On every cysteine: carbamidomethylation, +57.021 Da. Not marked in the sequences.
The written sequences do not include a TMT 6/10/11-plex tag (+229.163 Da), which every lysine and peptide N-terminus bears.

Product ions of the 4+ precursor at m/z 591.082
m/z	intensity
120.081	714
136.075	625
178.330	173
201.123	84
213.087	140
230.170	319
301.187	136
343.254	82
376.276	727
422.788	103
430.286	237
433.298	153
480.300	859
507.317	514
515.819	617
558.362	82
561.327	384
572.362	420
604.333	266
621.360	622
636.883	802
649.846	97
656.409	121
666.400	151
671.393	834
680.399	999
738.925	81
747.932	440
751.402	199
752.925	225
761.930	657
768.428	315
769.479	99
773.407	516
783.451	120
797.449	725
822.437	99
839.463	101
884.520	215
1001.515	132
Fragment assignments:
120.081: imm(F)
136.075: imm(Y)
230.170: cleaved tag
376.276: y1
422.788: b4++
480.300: b5++
507.317: y2
515.819: b6++
572.362: b7++
604.333: y3-NH3
621.360: y3
636.883: b8++
671.393: b9-H2O++
680.399: b9++
751.402: y4-NH3
752.925: b10-H2O++
761.930: b10++
768.428: y4
797.449: b11++
822.437: y5-NH3
839.463: y5
Best hit: VSAKN[Deamidated]ALESYAFNMK
Estimated probability: 98%
Not ruled out: nothing close
Modifications: deamidation on N5
Explained intensity: 76%
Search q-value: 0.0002
Taxon: Homo sapiens

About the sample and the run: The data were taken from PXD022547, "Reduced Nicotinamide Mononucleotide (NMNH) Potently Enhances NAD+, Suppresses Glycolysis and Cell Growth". Organism(s): Homo sapiens. The sample: material: cultured cells. The proteins underwent trypsin digestion. The fragmentation method was HCD, and the measurements were made on Orbitrap Fusion Lumos.